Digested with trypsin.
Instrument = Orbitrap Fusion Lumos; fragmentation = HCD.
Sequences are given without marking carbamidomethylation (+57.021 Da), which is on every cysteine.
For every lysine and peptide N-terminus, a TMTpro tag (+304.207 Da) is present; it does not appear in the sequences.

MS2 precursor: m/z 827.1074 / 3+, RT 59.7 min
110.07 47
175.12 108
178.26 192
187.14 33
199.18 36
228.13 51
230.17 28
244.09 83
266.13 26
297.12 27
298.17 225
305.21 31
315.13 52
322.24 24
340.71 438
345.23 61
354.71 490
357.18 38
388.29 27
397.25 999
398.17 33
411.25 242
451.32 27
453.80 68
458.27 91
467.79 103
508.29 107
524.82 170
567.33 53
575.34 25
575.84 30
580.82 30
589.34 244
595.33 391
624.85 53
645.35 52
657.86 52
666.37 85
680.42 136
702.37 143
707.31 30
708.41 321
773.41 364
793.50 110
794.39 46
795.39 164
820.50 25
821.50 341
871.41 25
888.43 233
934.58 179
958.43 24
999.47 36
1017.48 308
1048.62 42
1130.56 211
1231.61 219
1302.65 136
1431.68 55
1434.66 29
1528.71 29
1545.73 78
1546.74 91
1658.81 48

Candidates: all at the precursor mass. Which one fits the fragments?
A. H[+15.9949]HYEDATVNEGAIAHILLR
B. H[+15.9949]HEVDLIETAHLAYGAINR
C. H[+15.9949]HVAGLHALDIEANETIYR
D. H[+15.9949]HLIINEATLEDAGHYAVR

D fits best. b and y ions matched in the spectrum: 5 for A, 4 for B, 5 for C and 27 for D.

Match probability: 90%
Assigned peaks: 110.07 immonium H, 175.12 y1, 228.13 internal IN, 244.09 internal NE, 266.13 internal AGH, 297.12 internal NEA-H2O, 298.17 b2(2+), 305.21 cleaved tag, 315.13 internal NEA, 345.23 y3, 354.71 b3(2+), 357.18 internal INE, 411.25 b4(2+), 458.27 b1, 467.79 b5(2+), 508.29 y4, 524.82 b6(2+), 567.33 a2, 580.82 b7-NH3(2+), 589.34 b7(2+), 595.33 b2, 624.85 b8(2+), 645.35 y5, 666.37 b9-H2O(2+), 680.42 a3, 702.37 y6, 708.41 b3, 773.41 y7, 793.50 a4, 821.50 b4, 871.41 y8-NH3, 888.43 y8, 934.58 b5, 999.47 y9-H2O, 1017.48 y9, 1048.62 b6, 1130.56 y10, 1231.61 y11, 1302.65 y12, 1431.68 y13, 1528.71 y14-NH3, 1545.73 y14, 1546.74 y14 iso1, 1658.81 y15